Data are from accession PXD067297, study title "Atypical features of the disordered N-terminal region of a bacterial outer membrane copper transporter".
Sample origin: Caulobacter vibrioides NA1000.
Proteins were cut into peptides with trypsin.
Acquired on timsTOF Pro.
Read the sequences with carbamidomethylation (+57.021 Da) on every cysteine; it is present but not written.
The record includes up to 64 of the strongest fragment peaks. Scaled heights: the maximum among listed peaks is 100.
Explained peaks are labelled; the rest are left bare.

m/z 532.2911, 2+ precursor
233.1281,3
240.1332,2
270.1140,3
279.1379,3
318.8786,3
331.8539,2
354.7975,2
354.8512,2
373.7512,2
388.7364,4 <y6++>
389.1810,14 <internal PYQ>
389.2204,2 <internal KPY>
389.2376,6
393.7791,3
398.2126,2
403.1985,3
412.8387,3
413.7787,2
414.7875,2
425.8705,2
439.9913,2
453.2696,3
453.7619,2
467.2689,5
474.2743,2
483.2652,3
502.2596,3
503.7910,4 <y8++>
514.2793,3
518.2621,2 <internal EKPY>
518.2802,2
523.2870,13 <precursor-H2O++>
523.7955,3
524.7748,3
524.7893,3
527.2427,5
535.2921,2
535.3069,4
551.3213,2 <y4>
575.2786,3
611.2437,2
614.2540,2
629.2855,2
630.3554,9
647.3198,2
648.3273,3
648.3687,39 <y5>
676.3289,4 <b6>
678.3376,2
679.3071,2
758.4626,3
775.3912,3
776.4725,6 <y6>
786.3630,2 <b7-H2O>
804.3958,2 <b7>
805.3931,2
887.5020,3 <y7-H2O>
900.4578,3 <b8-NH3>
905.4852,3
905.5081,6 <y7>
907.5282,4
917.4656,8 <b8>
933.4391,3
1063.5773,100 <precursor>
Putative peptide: GTEKPYQIK - 0.99
Modified residues: none
Elemental formula: C48H78N12O15
Calculated mass: 1062.5710 Da
Error: -3.1 ppm
From protein: Endolytic peptidoglycan transglycosylase RlpA (rlpA, A0A0H3CAL0)
Taxon: Caulobacter vibrioides
Observed mass: 1062.568 Da